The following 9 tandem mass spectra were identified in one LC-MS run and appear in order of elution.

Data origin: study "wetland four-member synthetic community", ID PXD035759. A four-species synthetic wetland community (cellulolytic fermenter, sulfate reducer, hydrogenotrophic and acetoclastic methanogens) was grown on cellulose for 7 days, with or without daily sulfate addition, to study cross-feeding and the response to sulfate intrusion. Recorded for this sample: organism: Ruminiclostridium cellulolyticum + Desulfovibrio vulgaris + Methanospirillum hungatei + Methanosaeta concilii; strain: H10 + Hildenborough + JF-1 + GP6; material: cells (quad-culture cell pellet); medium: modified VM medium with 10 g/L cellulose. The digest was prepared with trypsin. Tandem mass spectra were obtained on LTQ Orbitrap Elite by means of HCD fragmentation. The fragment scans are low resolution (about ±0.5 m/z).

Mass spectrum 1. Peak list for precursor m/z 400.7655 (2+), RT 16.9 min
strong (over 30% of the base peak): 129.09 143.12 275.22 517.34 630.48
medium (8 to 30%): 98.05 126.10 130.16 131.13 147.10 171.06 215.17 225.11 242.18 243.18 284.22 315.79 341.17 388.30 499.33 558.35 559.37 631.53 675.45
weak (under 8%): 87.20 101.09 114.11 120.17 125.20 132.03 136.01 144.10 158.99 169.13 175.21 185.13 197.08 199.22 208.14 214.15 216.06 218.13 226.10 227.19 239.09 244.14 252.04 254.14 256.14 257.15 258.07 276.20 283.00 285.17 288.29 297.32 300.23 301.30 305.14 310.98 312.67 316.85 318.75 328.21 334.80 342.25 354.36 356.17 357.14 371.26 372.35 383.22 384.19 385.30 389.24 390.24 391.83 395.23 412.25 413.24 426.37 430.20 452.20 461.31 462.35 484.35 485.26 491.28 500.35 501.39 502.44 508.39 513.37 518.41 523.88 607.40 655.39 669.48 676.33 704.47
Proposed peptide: GLLEIKK
How sure: 99%
Runners-up: none close
Molecular formula: C37H69N9O10 | Theoretical neutral mass: 799.5167 Da | Error: -0.4 ppm | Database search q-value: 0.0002 | Protein match: Extracellular solute-binding protein family 1 (Ccel_2112, B8I424) | Protein positions: 420-426 | Observed mass: 799.516 Da
Fragment ions: 129.09 [y1-H2O+], 143.12 [a2+], 147.10 [y1+], 171.06 [b2+], 256.14 [a3+], 257.15 [y2-H2O+], 275.22 [y2+], 284.22 [b3+], 315.79 [y5++], 371.26 [y3-NH3+], 388.30 [y3+], 389.24 [y3+ M+1], 499.33 [y4-H2O+], 508.39 [b5-H2O+], 517.34 [y4+], 518.41 [y4+ M+1], 630.48 [y5+], 631.53 [y5+ M+1]

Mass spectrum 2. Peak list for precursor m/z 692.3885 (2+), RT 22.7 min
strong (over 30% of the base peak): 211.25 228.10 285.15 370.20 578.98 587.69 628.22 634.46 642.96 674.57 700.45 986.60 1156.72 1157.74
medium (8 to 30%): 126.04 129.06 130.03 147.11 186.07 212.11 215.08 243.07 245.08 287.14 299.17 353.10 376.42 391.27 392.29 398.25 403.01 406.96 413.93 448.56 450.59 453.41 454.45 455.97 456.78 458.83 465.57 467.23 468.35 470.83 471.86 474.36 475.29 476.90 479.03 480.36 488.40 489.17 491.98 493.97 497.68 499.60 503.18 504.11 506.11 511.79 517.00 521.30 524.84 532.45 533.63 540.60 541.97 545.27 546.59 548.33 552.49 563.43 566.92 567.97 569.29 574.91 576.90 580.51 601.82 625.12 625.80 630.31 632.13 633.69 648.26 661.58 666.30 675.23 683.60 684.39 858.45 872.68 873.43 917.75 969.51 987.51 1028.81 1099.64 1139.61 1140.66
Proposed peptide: VQGLNGDIGNLRK
How sure: 99%
Runners-up: none close
Molecular formula: C58H102N20O19 | Theoretical neutral mass: 1382.7630 Da | Error: -0.4 ppm | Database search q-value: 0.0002 | Protein match: Uncharacterized protein (DVU_0851, Q72DS8) | Protein positions: 152-164 | Observed mass: 1382.762 Da
Fragment ions: 147.11 [y1+], 211.25 [b2-NH3+], 228.10 [b2+], 285.15 [b3+], 370.20 [a4+], 398.25 [b4+], 569.29 [b6+], 578.98 [y11++], 587.69 [y5+], 642.96 [y12++], 666.30 [b7-H2O+], 683.60 [prec-H2O++], 684.39 [b7+], 700.45 [y6+], 872.68 [y8+], 986.60 [y9+], 987.51 [y9+ M+1], 1099.64 [y10+], 1156.72 [y11+], 1157.74 [y11+ M+1]

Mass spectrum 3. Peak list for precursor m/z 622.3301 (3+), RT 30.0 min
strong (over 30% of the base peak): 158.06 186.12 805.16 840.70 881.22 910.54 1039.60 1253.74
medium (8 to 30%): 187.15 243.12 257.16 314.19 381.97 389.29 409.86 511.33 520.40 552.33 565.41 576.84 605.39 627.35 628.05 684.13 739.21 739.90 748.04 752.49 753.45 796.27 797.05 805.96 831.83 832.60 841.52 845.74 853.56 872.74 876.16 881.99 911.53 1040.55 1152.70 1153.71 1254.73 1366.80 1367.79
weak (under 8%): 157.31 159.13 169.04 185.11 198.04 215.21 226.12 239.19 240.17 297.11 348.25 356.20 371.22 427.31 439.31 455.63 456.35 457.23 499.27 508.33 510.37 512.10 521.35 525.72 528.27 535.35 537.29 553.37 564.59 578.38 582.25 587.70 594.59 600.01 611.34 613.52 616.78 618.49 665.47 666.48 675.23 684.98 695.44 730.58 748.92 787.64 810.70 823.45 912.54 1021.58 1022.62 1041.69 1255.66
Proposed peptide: NAANQLTIEGTSLYNKK
How sure: 99%
Runners-up: none close
Molecular formula: C80H133N23O28 | Theoretical neutral mass: 1863.9690 Da | Error: -0.3 ppm | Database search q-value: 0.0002 | Protein match: Tetratricopeptide TPR_2 (Ccel_1448, B8I1X6) | Protein positions: 288-304 | Observed mass: 1863.968 Da
Fragment ions: 158.06 [a2+], 186.12 [b2+], 239.19 [b3-H2O+], 240.17 [b3-NH3+], 257.16 [b3+], 371.22 [b4+], 389.29 [y3+], 427.31 [y7++], 499.27 [b5+], 511.33 [y9-H2O++], 520.40 [y9++], 535.35 [y4-NH3+], 552.33 [y4+], 553.37 [y4+ M+1], 576.84 [y10++], 627.35 [y11++], 665.47 [y5+], 684.13 [y12++], 695.44 [b7-H2O+], 739.21 [b14++ or y13-H2O++], 748.04 [y13++], 752.49 [y6+], 753.45 [y6+ M+1], 796.27 [b15++ or y14-H2O++], 805.16 [y14++], 840.70 [y15++], 853.56 [y7+], 876.16 [y16++], 910.54 [y8+], 911.53 [y8+ M+1], 1021.58 [y9-H2O+], 1039.60 [y9+], 1040.55 [y9+ M+1], 1152.70 [y10+], 1153.71 [y10+ M+1], 1253.74 [y11+], 1254.73 [y11+ M+1], 1366.80 [y12+], 1367.79 [y12+ M+1]

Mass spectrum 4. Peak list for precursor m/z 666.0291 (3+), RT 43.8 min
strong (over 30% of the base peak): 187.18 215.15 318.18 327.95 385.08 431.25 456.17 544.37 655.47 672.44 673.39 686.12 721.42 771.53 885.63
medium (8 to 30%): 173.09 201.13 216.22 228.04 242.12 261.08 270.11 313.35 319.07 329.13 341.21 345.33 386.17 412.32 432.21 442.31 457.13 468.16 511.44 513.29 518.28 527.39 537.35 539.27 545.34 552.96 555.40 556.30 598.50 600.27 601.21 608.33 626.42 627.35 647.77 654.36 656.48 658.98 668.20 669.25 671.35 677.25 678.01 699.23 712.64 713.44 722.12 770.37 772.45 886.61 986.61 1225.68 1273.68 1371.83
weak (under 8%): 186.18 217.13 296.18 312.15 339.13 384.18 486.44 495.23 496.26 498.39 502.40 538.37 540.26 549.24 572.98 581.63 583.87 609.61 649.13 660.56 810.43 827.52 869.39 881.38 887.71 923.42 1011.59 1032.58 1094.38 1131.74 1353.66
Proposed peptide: TLLQVAPGDDTNVQILGGGK
How sure: 99%
Runners-up: none close
Molecular formula: C86H146N24O30 | Theoretical neutral mass: 1995.0637 Da | Error: +0.9 ppm | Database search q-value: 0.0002 | Protein match: Methyl-coenzyme M reductase subunit beta (mcrB, F4BXY4) | Protein positions: 88-107 | Observed mass: 1995.065 Da
Fragment ions: 186.18 [y2-H2O+], 187.18 [a2+], 215.15 [b2+], 261.08 [y3+], 318.18 [y4+], 431.25 [y5+], 432.21 [y5+ M+1], 456.17 [b4+], 457.13 [b4+ M+1], 527.39 [y6-NH3+ or a5+], 537.35 [b5-H2O+], 544.37 [y6+], 545.34 [y6+ M+1], 555.40 [b5+], 626.42 [b6+], 627.35 [b6+ M+1], 672.44 [y7+], 673.39 [y7+ M+1], 686.12 [y14++], 721.42 [y15++], 771.53 [y8+], 772.45 [y8+ M+1], 885.63 [y9+], 886.61 [y9+ M+1], 986.61 [y10+], 1225.68 [b12+], 1273.68 [y13+], 1353.66 [y14-NH3+]

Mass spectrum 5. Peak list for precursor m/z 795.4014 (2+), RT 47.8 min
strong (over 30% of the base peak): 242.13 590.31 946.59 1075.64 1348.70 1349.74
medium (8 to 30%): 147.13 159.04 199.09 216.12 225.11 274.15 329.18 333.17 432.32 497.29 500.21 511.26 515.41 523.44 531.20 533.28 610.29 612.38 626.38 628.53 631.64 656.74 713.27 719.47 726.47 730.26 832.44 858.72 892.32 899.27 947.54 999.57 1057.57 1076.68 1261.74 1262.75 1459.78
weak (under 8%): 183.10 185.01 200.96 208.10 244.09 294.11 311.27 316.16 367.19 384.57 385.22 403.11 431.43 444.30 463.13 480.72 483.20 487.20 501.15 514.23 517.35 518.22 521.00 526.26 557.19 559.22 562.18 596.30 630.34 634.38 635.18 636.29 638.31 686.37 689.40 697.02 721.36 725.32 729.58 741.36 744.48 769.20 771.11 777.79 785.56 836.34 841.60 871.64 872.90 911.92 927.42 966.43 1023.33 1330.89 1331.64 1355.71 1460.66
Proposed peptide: IQSWENLEGTVWK
How sure: 99%
Runners-up: none close
Molecular formula: C73H108N18O22 | Theoretical neutral mass: 1588.7886 Da | Error: -0.2 ppm | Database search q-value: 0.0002 | Protein match: Putative outer membrane protein (Ccel_1549, B8I275) | Protein positions: 81-93 | Observed mass: 1588.788 Da
Fragment ions: 147.13 [y1+], 159.04 [imm W], 225.11 [b2-NH3+], 242.13 [b2+], 311.27 [b3-H2O+], 316.16 [y2-NH3+], 329.18 [b3+], 333.17 [y2+], 432.32 [y3+], 487.20 [a4+], 497.29 [b4-H2O+], 515.41 [b4+ or y4-H2O+], 533.28 [y4+], 590.31 [y5+], 626.38 [b5-H2O+], 631.64 [y10++], 719.47 [y6+], 741.36 [b6-NH3+], 832.44 [y7+], 871.64 [b7+], 946.59 [y8+], 947.54 [y8+ M+1], 1057.57 [b9+], 1075.64 [y9+], 1076.68 [y9+ M+1], 1261.74 [y10+], 1262.75 [y10+ M+1], 1348.70 [y11+], 1349.74 [y11+ M+1], 1459.78 [y12-NH3+], 1460.66 [y12-NH3+ M+1]

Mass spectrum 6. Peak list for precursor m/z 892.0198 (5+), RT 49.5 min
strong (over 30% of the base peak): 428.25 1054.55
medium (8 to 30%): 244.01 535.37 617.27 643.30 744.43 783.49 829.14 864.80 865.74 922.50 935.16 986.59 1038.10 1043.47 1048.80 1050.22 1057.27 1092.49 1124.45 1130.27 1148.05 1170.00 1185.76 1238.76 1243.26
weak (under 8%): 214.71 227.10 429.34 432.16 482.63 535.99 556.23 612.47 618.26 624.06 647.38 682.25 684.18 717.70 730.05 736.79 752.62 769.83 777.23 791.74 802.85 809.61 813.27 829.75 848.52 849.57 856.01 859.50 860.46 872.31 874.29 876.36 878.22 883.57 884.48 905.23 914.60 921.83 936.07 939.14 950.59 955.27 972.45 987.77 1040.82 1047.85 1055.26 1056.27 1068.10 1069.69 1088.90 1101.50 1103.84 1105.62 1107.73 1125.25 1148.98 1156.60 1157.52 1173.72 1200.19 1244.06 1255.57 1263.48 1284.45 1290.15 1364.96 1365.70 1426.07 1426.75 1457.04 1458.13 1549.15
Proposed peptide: DQPNTSMSRYDANKPATYAPEFQDPSKYPSPLDTSQPVGR
How sure: 99%
Runners-up: none close
Molecular formula: C193H291N53O67S | Theoretical neutral mass: 4455.0714 Da | Error: -2.0 ppm | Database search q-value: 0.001 | Protein match: Endoglucanase F (celCCF, P37698) | Protein positions: 123-162 | Observed mass: 4455.063 Da
Fragment ions: 227.10 [b2-NH3+], 244.01 [b2+], 428.25 [y4+], 429.34 [y4+ M+1], 535.37 [y10++], 643.30 [y6+ or b6+], 744.43 [y7+], 829.14 [b22+++], 859.50 [y8+], 864.80 [y16++], 922.50 [y17++], 972.45 [y9+], 986.59 [y18++], 1048.80 [y29-H2O+++ or y29-NH3+++], 1054.55 [y29+++], 1069.69 [y10+], 1124.45 [y20++], 1156.60 [y11+], 1170.00 [b21++], 1243.26 [b22++], 1290.15 [y23++]

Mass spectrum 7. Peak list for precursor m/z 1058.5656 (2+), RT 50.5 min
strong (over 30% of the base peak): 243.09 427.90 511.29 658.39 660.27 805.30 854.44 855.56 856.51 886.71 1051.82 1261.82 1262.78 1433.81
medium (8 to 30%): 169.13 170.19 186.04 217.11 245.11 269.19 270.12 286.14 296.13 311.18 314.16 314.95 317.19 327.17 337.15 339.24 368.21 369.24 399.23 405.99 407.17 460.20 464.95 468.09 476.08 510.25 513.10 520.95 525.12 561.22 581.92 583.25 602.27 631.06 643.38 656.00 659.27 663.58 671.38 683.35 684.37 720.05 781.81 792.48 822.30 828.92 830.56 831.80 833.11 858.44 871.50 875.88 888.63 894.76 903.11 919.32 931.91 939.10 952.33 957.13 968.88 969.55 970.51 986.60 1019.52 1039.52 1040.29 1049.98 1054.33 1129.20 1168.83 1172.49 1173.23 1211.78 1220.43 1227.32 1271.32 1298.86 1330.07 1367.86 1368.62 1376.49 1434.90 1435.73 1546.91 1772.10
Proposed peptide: SKEPGALGDPLYLDVATTLR
How sure: 98%
Runners-up: none close
Molecular formula: C94H154N24O31 | Theoretical neutral mass: 2115.1212 Da | Error: -2.1 ppm | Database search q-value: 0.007 | Protein match: Pyruvate:ferredoxin oxidoreductase (Ccel_0016, B8I3S7) | Protein positions: 330-349 | Observed mass: 2115.117 Da
Fragment ions: 317.19 [a3+], 327.17 [b3-H2O+], 561.22 [y5+], 643.38 [y6-NH3+], 660.27 [y6+], 683.35 [b7+], 855.56 [b9+], 856.51 [b9+ M+1], 871.50 [y8-NH3+], 886.71 [y17++], 888.63 [y8+], 1049.98 [prec-H2O++], 1051.82 [y9+], 1211.78 [b12-NH3+], 1261.82 [y11+], 1262.78 [y11+ M+1], 1433.81 [y13+], 1434.90 [y13+ M+1], 1546.91 [y14+], 1772.10 [y17+]

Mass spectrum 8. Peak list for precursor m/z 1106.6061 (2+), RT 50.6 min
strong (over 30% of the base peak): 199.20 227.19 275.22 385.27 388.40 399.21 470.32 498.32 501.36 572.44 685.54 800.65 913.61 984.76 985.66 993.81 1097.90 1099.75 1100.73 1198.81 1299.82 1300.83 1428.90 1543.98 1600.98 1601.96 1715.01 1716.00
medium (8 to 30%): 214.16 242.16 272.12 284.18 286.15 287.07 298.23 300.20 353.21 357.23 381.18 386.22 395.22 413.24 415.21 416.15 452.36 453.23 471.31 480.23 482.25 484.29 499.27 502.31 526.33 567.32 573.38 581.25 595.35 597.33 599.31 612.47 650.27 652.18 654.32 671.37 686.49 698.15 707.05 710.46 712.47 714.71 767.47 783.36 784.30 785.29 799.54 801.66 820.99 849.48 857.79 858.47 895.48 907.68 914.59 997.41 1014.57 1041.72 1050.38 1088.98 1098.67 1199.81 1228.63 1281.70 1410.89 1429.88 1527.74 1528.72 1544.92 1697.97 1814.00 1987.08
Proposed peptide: LLGDVNGDETVDAIDLAILKK
How sure: 99%
Runners-up: none close
Molecular formula: C97H166N24O34 | Theoretical neutral mass: 2211.1998 Da | Error: -1.0 ppm | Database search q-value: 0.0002 | Protein match: Endoglucanase F (celCCF, P37698) | Protein positions: 664-684 | Observed mass: 2211.198 Da
Fragment ions: 199.20 [a2+], 227.19 [b2+], 275.22 [y2+], 284.18 [b3+], 381.18 [b4-H2O+], 388.40 [y3+], 399.21 [b4+], 470.32 [a5+], 498.32 [b5+], 501.36 [y4+], 502.31 [y4+ M+1], 572.44 [y5+], 573.38 [y5+ M+1], 595.35 [b6-NH3+], 612.47 [b6+], 685.54 [y6+], 686.49 [y6+ M+1], 767.47 [b8-NH3+], 784.30 [b8+], 785.29 [b8+ M+1], 800.65 [y7+], 801.66 [y7+ M+1], 895.48 [b9-H2O+], 907.68 [y17++], 913.61 [y8+], 914.59 [y8+ M+1], 984.76 [y9+], 985.66 [y9+ M+1], 993.81 [y19++], 1014.57 [b10+], 1050.38 [y20++], 1097.90 [prec-H2O++], 1099.75 [y10+], 1100.73 [y10+ M+1], 1198.81 [y11+], 1199.81 [y11+ M+1], 1228.63 [b12+], 1281.70 [b13-H2O+], 1299.82 [y12+], 1300.83 [y12+ M+1], 1410.89 [y13-H2O+], 1428.90 [y13+], 1429.88 [y13+ M+1], 1527.74 [b15+], 1528.72 [b15+ M+1], 1543.98 [y14+], 1544.92 [y14+ M+1], 1600.98 [y15+], 1601.96 [y15+ M+1], 1697.97 [y16-NH3+], 1715.01 [y16+], 1716.00 [y16+ M+1], 1814.00 [y17+]

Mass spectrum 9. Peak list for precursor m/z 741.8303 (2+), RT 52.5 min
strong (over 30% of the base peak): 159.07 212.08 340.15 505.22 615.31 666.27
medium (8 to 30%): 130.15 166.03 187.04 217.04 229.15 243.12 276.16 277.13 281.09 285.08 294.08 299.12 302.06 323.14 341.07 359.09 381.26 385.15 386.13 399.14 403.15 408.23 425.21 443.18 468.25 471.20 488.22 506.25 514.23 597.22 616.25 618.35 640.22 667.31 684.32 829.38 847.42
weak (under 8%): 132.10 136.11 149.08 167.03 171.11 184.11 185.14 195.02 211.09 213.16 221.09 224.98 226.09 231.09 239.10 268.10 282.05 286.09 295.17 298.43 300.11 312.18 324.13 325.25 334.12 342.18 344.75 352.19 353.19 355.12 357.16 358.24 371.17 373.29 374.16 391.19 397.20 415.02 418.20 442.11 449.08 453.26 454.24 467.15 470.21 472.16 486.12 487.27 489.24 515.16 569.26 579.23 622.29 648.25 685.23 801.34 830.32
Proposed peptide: (-17.03)-QTWDTSYIPNQF
How sure: 99%
Runners-up: none close
Molecular formula: C69H91N15O22 | Theoretical neutral mass: 1481.6463 Da | Error: -0.2 ppm | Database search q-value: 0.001 | Protein match: Uncharacterized protein (Ccel_0835, B8I8H9) | Protein positions: 246-257 | Observed mass: 1481.646 Da
Fragment ions: 136.11 [imm Y], 159.07 [imm W], 166.03 [y1+], 185.14 [a2+], 195.02 [b2-H2O+], 276.16 [y2-H2O+], 294.08 [y2+], 371.17 [a3+], 391.19 [y3-NH3+], 399.14 [b3+], 408.23 [y3+], 488.22 [y4-NH3+], 489.24 [y4-NH3+ M+1], 505.22 [y4+], 506.25 [y4+ M+1], 514.23 [b4+], 515.16 [b4+ M+1], 597.22 [b5-H2O+], 615.31 [b5+], 616.25 [b5+ M+1], 618.35 [y5+], 684.32 [b6-H2O+]